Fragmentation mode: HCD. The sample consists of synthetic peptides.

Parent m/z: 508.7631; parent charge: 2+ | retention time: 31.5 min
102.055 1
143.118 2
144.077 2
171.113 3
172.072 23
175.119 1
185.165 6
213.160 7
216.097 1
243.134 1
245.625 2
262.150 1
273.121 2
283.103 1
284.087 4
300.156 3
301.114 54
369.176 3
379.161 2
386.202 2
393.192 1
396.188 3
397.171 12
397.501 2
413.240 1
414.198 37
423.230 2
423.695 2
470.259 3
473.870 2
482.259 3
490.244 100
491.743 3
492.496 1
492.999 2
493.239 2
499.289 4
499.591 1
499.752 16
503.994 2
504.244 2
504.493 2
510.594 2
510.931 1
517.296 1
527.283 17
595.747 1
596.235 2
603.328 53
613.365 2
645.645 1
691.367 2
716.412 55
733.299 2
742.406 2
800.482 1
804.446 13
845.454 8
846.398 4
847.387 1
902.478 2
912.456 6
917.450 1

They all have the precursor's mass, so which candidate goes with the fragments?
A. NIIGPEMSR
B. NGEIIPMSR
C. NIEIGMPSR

B, NGEIIPMSR.

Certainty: very strong
Annotation: 102.055 imm(E), 144.077 a2+, 172.072 b2+, 175.119 y1+, 243.134 int(EI), 245.625 y4++, 262.150 y2+, 273.121 a3+, 283.103 b3-H2O+, 284.087 b3-NH3+, 300.156 int(GEI), 301.114 b3+, 386.202 a4+, 393.192 y3+, 396.188 b4-H2O+, 397.171 b4-NH3+, 413.240 int(GEII), 414.198 b4+, 423.230 y7++, 490.244 y4+, 499.289 a5+, 499.752 p-H2O++, 527.283 b5+, 603.328 y5+, 716.412 y6+, 845.454 y7+, 902.478 y8+